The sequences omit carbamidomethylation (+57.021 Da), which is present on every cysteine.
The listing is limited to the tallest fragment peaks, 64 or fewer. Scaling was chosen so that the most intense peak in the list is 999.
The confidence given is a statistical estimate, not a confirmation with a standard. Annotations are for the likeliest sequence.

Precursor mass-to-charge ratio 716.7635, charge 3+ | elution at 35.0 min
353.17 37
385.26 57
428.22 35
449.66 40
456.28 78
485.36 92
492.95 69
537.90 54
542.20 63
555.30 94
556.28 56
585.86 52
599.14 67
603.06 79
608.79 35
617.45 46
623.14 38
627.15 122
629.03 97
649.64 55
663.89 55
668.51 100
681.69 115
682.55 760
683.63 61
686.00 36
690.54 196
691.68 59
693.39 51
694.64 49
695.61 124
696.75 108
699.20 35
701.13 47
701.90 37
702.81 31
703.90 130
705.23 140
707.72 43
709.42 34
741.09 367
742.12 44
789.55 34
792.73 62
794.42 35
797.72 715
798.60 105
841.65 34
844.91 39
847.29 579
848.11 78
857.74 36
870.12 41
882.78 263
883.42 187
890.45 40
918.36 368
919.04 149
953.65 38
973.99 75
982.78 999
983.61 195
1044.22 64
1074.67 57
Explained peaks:
  385.26 b4
  456.28 b5
  485.36 y9^2
  555.30 b6
  627.15 y12^2
  668.51 b7
  695.61 y6-H2O
  741.09 y14^2
  797.72 y15^2
  841.65 y7
  847.29 y16^2
  882.78 y17^2
  918.36 y18^2
  953.65 b10
  982.78 y19^2
Rank 1: ALEAAVIDLGIIAGQRPIVTK (confidence 99%)
PTMs: none
Precursor error: +0.4 ppm
Explained intensity: 50%
Backbone bonds with an ion: 10 of 20
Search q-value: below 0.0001
Precursor neutral mass: 2147.269 Da

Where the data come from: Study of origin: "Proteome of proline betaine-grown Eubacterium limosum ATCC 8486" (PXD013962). Sample source (organism): Eubacterium limosum. For digestion, trypsin was used. Data acquired on Orbitrap Fusion. Fragment tolerance: 0.5 m/z.